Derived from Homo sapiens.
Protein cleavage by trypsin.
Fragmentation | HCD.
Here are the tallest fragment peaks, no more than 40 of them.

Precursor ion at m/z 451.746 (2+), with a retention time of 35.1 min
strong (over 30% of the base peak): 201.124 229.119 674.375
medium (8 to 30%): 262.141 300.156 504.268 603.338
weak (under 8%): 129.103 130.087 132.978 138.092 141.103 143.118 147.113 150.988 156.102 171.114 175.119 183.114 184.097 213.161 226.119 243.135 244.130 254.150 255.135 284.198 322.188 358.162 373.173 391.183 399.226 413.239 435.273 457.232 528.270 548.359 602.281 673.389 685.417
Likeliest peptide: DLAVLQ[+0.9840]DK (0.99)
Calculated monoisotopic mass: 901.4757 Da; Source protein: Disabled homolog 2-interacting protein (DAB2IP, Q5VWQ8); Position in protein: 1041-1048; Neutral mass: 901.477 Da
Annotation: 129.103 y1-H2O | 130.087 y1-NH3 | 143.118 AV-CO internal | 147.113 y1 | 171.114 AV internal | 201.124 a2 | 213.161 VL internal | 229.119 b2 | 243.135 LQ[+0.9840] internal | 244.130 y2-H2O | 262.141 y2 | 284.198 LAV internal | 300.156 b3 | 358.162 LQ[+0.9840]D internal | 373.173 y3-H2O | 391.183 y3 | 399.226 b4 | 413.239 AVLQ[+0.9840] internal | 457.232 VLQ[+0.9840]D internal | 504.268 y4 | 603.338 y5 | 674.375 y6